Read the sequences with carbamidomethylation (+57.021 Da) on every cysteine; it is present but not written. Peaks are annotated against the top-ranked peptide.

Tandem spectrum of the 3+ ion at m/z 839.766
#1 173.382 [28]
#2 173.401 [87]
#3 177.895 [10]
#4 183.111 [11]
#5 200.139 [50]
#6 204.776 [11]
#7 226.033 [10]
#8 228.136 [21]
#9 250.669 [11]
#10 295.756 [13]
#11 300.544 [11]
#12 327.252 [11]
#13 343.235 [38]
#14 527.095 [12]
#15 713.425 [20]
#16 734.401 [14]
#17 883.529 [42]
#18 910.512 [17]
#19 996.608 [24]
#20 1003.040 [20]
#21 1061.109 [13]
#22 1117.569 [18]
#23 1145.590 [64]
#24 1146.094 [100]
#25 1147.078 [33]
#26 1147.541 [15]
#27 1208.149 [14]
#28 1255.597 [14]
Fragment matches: {"200.139": "a2", "228.136": "b2", "343.235": "y3", "713.425": "y7", "883.529": "y9", "996.608": "y10", "1145.590": "y20^2+", "1146.094": "y20^2+ isotope"}
Peptide: NLGDNWQDRFQFLGIGDVVPVK
Certainty: low
Could also be: -
Observed mass: 2516.276 Da

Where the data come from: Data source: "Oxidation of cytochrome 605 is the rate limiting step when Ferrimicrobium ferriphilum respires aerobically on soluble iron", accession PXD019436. The biological source of the sample is Ferrimicrobium acidiphilum DSM 19497. enzyme=trypsin. Instrument and fragmentation method: Orbitrap Fusion, HCD.